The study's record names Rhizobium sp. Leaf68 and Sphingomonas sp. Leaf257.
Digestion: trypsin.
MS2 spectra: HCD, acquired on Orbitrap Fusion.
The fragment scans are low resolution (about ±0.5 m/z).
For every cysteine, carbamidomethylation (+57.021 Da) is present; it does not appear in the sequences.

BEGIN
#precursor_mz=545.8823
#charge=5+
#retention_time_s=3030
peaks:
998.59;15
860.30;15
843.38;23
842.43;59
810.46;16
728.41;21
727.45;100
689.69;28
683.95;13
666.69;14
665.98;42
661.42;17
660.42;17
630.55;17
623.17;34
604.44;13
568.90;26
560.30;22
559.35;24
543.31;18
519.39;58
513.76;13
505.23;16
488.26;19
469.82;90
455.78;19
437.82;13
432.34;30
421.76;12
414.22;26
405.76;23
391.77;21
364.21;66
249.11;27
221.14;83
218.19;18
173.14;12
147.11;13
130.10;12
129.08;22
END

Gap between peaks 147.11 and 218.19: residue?
Between the peaks lies a gap of 71.08, matching alanine (A), for which the residue mass is 71.04.

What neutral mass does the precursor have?
2724.375 Da, from (m/z − 1.00728) × 5.

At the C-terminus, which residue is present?
It is lysine (K).

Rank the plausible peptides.
RLM[Oxidation]QAGHQVVAWDRSDEAVQTLAK (confidence 99%)

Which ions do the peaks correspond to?
147.11: y1
218.19: y2
432.34: y4
810.46: b7
405.76: b7^2+
469.82: b8^2+
519.39: b9^2+
568.90: b10^2+
604.44: b11^2+
623.17: b16^3+
998.59: b17^2+
665.98: b17^3+
414.22: y4-H2O
543.31: y5-NH3
842.43: y8-NH3
129.08: a1 or y1-H2O
843.38: y8-NH3 iso1

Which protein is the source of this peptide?
Decarboxylating 6-phosphogluconate dehydrogenase (gnd, A0ABU5LTV5, Sphingomonas sanguinis), residues 18 to 41 (not unique: other genes encoding it, 1).

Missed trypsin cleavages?
Missed after R1 and R14; count 2.

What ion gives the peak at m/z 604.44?
The peak at m/z 604.44 is b11^2+: the first 11 residues (RLMQAGHQVVA), charge 2+.